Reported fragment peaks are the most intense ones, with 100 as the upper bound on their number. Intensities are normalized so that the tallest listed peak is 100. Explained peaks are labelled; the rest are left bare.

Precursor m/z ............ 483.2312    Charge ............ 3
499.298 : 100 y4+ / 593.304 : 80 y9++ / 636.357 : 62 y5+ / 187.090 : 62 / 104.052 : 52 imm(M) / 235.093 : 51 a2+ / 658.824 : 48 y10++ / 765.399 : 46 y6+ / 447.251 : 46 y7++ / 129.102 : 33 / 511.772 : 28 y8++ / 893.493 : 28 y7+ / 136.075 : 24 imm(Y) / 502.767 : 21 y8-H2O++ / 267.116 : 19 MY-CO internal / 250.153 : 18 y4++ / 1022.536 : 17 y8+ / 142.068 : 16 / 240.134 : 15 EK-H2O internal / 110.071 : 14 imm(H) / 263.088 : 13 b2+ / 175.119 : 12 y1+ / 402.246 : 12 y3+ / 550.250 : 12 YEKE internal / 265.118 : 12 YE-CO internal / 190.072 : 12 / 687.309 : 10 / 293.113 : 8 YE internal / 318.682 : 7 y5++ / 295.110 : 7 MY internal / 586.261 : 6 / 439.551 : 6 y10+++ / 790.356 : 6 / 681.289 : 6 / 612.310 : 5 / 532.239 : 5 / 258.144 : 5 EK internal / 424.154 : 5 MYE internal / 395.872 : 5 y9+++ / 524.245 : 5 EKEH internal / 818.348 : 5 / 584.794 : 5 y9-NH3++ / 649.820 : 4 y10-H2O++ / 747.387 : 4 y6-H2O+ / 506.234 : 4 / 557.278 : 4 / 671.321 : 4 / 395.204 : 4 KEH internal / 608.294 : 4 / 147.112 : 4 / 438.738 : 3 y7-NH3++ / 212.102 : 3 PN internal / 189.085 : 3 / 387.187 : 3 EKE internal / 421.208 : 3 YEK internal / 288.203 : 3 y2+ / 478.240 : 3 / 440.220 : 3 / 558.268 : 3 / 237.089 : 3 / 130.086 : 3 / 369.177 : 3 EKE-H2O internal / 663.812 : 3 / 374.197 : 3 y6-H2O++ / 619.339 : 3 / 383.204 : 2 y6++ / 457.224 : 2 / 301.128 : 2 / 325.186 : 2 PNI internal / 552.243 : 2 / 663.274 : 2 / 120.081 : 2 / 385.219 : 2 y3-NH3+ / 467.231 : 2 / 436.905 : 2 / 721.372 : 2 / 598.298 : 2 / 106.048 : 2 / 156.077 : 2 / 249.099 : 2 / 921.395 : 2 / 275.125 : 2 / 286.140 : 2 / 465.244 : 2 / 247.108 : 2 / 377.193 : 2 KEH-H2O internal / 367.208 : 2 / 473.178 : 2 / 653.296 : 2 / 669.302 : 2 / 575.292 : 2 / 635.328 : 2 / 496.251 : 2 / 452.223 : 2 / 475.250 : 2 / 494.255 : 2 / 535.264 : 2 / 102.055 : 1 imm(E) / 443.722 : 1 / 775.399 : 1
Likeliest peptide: MMYEKEHPNIR
Confidence: 99%
Mods: none | Chemical formula: C62H98N18O18S2 | Calculated monoisotopic mass: 1446.6748 Da | Intensity explained: 76% | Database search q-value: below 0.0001 | Protein match: Cell shape-determining protein MreB (mreB, A0A0S3ULS5) | Location: 65-75 | Precursor neutral mass: 1446.672 Da | Residues the ladder does not order: none

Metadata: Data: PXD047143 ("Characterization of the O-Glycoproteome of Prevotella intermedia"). Organism of origin: Prevotella intermedia ATCC 25611 = DSM 20706. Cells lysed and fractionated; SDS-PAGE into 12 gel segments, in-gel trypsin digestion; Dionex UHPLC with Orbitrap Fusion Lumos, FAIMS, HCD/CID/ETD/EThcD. Conditions of this sample: strain: ATCC 25611. Proteolytic enzyme: trypsin. Acquisition instrument: Orbitrap Fusion Lumos.